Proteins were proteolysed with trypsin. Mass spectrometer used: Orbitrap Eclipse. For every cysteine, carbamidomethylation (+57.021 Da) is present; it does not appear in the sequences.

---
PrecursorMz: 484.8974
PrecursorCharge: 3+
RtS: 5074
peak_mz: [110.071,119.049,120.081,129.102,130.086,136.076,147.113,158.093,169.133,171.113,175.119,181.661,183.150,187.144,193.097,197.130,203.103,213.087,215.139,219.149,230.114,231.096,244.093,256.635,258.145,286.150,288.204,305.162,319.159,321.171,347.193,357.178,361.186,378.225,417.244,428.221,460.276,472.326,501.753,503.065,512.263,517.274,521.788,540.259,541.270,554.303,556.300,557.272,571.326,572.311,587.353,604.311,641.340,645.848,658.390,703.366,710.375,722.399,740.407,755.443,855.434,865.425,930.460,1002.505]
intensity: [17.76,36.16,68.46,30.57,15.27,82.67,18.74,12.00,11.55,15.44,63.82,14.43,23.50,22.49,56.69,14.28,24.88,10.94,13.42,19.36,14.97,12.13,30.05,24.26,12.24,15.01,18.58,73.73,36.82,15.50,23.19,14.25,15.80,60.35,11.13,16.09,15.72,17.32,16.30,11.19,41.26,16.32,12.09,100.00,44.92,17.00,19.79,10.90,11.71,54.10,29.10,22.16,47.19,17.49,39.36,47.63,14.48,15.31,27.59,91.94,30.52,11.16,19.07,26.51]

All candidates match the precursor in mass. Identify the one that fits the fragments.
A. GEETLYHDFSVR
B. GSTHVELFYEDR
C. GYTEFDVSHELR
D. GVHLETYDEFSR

Chosen: C (GYTEFDVSHELR).

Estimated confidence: near certain, 99%
Peak annotations: 136.076 -> Y immonium | 120.081 -> F immonium | 175.119 -> y1 | 193.097 -> a2 | 641.340 -> y5 | 855.434 -> y7 | 740.407 -> y6 | 1002.505 -> y8 | 288.204 -> y2 | 110.071 -> H immonium | 554.303 -> y4 | 501.753 -> y8²⁺ | 428.221 -> y7²⁺ | 321.171 -> y5²⁺ | 722.399 -> y6-H2O | 158.093 -> y1-NH3 | 417.244 -> y3 | 557.272 -> y9-H2O²⁺